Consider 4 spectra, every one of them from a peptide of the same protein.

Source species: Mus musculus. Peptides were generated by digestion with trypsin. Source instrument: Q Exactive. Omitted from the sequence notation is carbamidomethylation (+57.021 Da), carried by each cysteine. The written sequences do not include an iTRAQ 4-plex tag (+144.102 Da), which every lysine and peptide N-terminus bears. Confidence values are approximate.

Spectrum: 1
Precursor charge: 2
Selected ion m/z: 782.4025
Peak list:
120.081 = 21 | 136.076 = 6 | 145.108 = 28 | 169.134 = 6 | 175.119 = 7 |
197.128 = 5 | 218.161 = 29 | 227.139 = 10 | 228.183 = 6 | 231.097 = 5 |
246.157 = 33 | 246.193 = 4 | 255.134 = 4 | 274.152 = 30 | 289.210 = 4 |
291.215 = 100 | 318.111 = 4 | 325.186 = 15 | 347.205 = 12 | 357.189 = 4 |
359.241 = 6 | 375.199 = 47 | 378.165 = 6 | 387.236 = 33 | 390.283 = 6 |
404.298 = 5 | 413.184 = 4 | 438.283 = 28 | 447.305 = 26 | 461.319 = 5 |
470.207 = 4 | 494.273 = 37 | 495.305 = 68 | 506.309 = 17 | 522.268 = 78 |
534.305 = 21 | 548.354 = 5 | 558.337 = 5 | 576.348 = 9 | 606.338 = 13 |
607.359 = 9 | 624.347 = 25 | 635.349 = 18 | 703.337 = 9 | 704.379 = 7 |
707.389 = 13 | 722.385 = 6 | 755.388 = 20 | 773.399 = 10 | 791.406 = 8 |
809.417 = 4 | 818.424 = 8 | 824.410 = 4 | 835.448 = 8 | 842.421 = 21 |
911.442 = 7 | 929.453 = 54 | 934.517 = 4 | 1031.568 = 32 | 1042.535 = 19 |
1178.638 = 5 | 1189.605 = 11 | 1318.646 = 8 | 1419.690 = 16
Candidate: TEFISSMEGFK
Certainty: 99%
Labelled peaks: 291.215 y1, 438.283 y2, 495.305 y3, 624.347 y4, 755.388 y5, 842.421 y6, 929.453 y7, 1042.535 y8, 1189.605 y9, 1318.646 y10, 246.157 b1, 375.199 b2, 522.268 b3, 635.349 b4, 722.385 b5, 809.417 b6, 606.338 y4-H2O, 824.410 y6-H2O, 911.442 y7-H2O, 357.189 b2-H2O, 704.379 b5-H2O, 791.406 b6-H2O, 218.161 a1, 347.205 a2, 494.273 a3, 607.359 a4, 773.399 precursor-H2O^2+, 318.111 int. MEG, 120.081 imm F, 145.108 whole tag

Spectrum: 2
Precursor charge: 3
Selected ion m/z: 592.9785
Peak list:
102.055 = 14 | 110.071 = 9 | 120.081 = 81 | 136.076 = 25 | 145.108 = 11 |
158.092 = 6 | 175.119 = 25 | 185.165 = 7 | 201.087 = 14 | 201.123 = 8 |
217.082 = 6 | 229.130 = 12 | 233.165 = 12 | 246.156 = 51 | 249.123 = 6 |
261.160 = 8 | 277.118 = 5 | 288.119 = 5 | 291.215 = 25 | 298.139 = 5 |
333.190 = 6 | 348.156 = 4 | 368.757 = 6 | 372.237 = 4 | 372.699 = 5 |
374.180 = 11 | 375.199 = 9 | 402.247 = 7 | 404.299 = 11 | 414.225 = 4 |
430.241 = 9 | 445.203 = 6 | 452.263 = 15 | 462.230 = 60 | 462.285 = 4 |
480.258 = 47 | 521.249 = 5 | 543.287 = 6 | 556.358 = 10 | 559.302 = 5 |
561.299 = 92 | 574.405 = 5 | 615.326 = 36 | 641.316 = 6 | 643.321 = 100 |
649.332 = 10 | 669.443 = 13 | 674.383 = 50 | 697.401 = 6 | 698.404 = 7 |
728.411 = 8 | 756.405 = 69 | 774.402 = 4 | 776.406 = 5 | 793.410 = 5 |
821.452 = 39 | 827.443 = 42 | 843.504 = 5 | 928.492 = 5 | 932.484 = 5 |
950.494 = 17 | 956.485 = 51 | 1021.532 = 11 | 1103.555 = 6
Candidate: TSFYLAEFLVSEAR
Certainty: 99%
Labelled peaks: 175.119 y1, 375.199 y3, 462.230 y4, 561.299 y5, 674.383 y6, 821.452 y7, 950.494 y8, 1021.532 y9, 246.156 b1, 333.190 b2, 480.258 b3, 643.321 b4, 756.405 b5, 827.443 b6, 956.485 b7, 1103.555 b8, 158.092 y1-NH3, 229.130 y2-NH3, 445.203 y4-NH3, 543.287 y5-H2O, 932.484 y8-H2O, 559.302 y10-NH3^2+, 452.263 a3, 615.326 a4, 728.411 a5, 928.492 a7, 201.087 int. AE, 217.082 int. SE, 233.165 int. FL-CO, 249.123 int. EF-CO, 261.160 int. FL, 277.118 int. EF, 288.119 int. SEA, 348.156 int. AEF, 102.055 imm E, 120.081 imm F, 136.076 imm Y, 145.108 whole tag

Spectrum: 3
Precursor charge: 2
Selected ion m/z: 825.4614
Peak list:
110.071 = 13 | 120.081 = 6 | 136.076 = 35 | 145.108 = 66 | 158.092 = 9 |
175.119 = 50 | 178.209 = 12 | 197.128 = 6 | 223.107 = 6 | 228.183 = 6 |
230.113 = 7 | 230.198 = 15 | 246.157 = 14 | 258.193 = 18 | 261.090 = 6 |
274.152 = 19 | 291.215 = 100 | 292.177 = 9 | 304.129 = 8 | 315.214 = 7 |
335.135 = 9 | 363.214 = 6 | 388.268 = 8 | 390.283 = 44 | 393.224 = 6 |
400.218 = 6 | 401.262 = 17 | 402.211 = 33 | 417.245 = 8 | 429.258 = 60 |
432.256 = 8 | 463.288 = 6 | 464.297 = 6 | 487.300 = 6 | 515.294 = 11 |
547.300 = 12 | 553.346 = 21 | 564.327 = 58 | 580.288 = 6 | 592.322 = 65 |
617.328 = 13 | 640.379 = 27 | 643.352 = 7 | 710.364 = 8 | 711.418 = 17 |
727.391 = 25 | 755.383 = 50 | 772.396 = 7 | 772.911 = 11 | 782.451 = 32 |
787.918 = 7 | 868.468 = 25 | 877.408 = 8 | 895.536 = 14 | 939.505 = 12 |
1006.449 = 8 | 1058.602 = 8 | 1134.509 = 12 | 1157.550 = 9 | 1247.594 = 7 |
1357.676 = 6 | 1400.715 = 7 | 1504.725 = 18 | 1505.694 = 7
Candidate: LGNYYIAASYVK
Certainty: 99%
Labelled peaks: 291.215 y1, 390.283 y2, 553.346 y3, 640.379 y4, 711.418 y5, 782.451 y6, 895.536 y7, 1058.602 y8, 258.193 b1, 315.214 b2, 429.258 b3, 592.322 b4, 755.383 b5, 868.468 b6, 939.505 b7, 230.198 a1, 401.262 a3, 564.327 a4, 727.391 a5, 230.113 int. AAS, 335.135 int. GNY, 136.076 imm Y, 145.108 whole tag

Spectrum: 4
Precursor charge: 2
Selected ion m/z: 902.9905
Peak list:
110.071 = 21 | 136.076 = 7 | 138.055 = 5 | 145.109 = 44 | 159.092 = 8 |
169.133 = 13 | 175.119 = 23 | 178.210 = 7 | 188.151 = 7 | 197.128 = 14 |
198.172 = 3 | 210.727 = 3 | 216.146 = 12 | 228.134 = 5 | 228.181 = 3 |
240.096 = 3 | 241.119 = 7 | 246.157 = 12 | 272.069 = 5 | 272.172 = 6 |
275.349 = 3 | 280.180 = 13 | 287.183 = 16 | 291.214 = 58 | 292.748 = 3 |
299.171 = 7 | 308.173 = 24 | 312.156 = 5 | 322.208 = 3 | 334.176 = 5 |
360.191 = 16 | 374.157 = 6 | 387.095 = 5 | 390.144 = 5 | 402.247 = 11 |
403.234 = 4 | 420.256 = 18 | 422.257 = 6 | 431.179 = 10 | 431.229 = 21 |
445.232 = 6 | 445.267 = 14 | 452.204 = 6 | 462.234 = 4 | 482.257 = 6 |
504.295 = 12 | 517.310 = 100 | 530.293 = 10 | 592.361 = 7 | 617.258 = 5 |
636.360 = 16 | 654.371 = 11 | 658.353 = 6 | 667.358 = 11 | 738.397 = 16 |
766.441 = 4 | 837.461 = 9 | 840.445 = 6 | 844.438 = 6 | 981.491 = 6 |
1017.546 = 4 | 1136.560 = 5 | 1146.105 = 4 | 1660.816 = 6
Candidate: YPVYAVQWHPEK
Certainty: 90%
Labelled peaks: 291.214 y1, 420.256 y2, 517.310 y3, 654.371 y4, 840.445 y5, 308.173 b1, 504.295 b3, 667.358 b4, 738.397 b5, 837.461 b6, 402.247 y2-H2O, 403.234 y2-NH3, 636.360 y4-H2O, 280.180 a1, 169.133 int. PV-CO, 197.128 int. PV, 228.134 int. VQ, 299.171 int. AVQ, 334.176 int. VYA, 360.191 int. PVY, 431.229 int. PVYA, 452.204 int. QWH, 462.234 int. YAVQ, 658.353 int. PVYAVQ, 110.071 imm H, 136.076 imm Y, 159.092 imm W, 145.109 whole tag

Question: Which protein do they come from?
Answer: Gamma-glutamyl hydrolase (Ggh, Q9Z0L8).

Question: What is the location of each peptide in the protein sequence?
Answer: LGNYYIAASYVK (50-61), TEFISSMEGFK (224-234), YPVYAVQWHPEK (235-246), TSFYLAEFLVSEAR (266-279).

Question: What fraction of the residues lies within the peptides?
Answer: That is 49 of 317 residues, so 15%.